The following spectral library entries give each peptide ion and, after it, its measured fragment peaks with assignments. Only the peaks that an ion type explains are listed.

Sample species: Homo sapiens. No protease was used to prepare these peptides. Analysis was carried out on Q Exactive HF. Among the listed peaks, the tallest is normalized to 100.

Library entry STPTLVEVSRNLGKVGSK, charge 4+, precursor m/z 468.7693
129.102	69	y_1-H2O
130.086	14	y_1-NH3
143.117	7	int. LG-CO
147.113	20	y_1
161.092	88	a_2
171.112	81	int. LG
181.097	47	int. TP-H2O
185.165	26	int. LV-CO
186.123	9	int. GK
187.144	69	int. TL-CO
189.087	69	b_2
197.127	7	int. TL-H2O
199.107	51	int. TP
201.123	12	int. VE-CO
213.159	12	int. LV
215.139	37	int. TL
216.133	10	y_2-H2O
229.118	11	int. VE
234.145	18	y_2
273.155	7	y_3-H2O
291.165	61	y_3
294.180	25	int. PTL-H2O
312.190	17	int. PTL
314.205	5	int. TLV
342.201	7	int. LVE
372.223	4	y_4-H2O
390.234	40	y_4
411.259	8	int. PTLV
421.748	29	y_16⁴⁺
421.999	26	y_16⁴⁺ iso1
458.265	4	y_13³⁺
458.604	6	y_13³⁺ iso1
479.793	4	y_9²⁺
495.962	4	y_14³⁺
514.307	5	y_10-H2O²⁺
514.798	4	y_10-NH3²⁺
518.329	5	y_5
523.307	18	y_10²⁺
540.303	7	int. PTLVE
561.996	12	y_16³⁺
563.836	9	y_11-H2O²⁺
564.334	9	y_11-NH3²⁺
572.843	41	y_11²⁺
575.350	12	y_6
628.359	22	y_12-H2O²⁺
637.364	87	y_12²⁺
677.893	15	y_13-H2O²⁺
686.897	100	y_13²⁺
734.434	7	y_14-H2O²⁺
734.930	7	y_14-NH3²⁺
743.440	58	y_14²⁺
784.957	11	y_15-H2O²⁺
785.459	12	y_15-H2O²⁺ iso1
793.963	61	y_15²⁺
884.492	12	y_17-NH3²⁺
1144.681	5	y_11
1273.722	6	y_12
Posterior probability: 99%

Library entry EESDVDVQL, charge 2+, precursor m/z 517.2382
72.081	100	immonium V
84.045	47	immonium E-H2O
86.097	56	immonium L/I
88.040	9	immonium D
101.071	42	immonium Q
102.055	5	a_1
132.102	38	y_1
175.072	1	int. SD-CO
187.108	11	int. DV-CO
200.140	1	int. VQ-CO
203.066	11	int. SD
215.102	14	int. DV
228.134	4	int. VQ
231.097	7	a_2
241.081	17	b_2-H2O
242.149	23	y_2-H2O
243.133	25	y_2-NH3
259.092	8	b_2
260.159	7	y_2
284.125	1	int. SDV-H2O
302.134	7	int. SDV
314.100	2	int. ESD-H2O
328.113	5	b_3-H2O
330.129	6	int. DVD
332.109	3	int. ESD
343.159	1	int. DVQ
346.124	2	b_3
417.161	19	int. SDVD
431.179	2	int. ESDV
443.140	24	b_4-H2O
461.150	6	b_4
532.227	3	a_5
542.208	11	b_5-H2O
560.219	6	b_5
657.235	6	b_6-H2O
675.247	11	b_6
774.311	1	b_7
Posterior probability: 99%

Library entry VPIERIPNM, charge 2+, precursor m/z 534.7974
84.045	10	immonium E-H2O
86.097	95	immonium L/I
87.056	18	immonium N
104.053	60	immonium M
150.058	23	y_1
169.133	37	a_2
197.128	26	b_2
264.100	8	y_2
340.186	6	int. PIE
361.152	32	y_3
399.233	7	int. IER
485.262	39	y_8²⁺
496.286	23	int. PIER
595.352	11	b_5
609.368	23	int. PIERI
630.339	20	y_5
759.377	85	y_6
872.462	100	y_7
969.517	44	y_8
Posterior probability: 99%

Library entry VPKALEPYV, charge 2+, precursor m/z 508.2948
72.081	100	immonium V
84.044	8	immonium E-H2O
84.081	30	immonium K-NH3
86.097	85	immonium L/I
102.055	14	immonium E
118.086	24	y_1
136.075	45	immonium Y
169.133	6	a_2
197.128	5	b_2
281.148	8	y_2
297.192	2	int. PKA
314.169	3	int. ALE
325.223	3	b_3
368.221	8	b_7²⁺
378.202	8	y_3
396.259	3	b_4
442.261	5	int. KALE
539.317	14	int. PKALE
636.369	13	int. PKALEP
638.384	15	b_6
916.497	3	y_8
Posterior probability: 99%

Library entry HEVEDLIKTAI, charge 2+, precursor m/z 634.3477
102.055	19	immonium E
110.072	100	immonium H
132.102	30	y_1
185.129	6	y_2-H2O
203.139	7	y_2
239.114	28	a_2
249.099	12	b_2-H2O
267.108	59	b_2
286.177	6	y_3-H2O
342.202	4	int. DLI
344.145	7	int. VED
348.167	12	b_3-H2O
358.163	6	int. EVE
366.177	11	b_3
432.282	18	y_4
457.231	7	int. VEDL
473.187	4	int. EVED
495.217	5	b_4
524.273	12	b_9-H2O²⁺
533.283	6	b_9²⁺
559.795	5	b_10-H2O²⁺
568.798	3	b_10²⁺
592.234	6	b_5-H2O
610.248	25	b_5
705.319	4	b_6-H2O
723.331	36	b_6
808.416	8	a_7
818.397	3	b_7-H2O
836.411	23	b_7
946.493	5	b_8-H2O
964.500	3	b_8
Posterior probability: 99%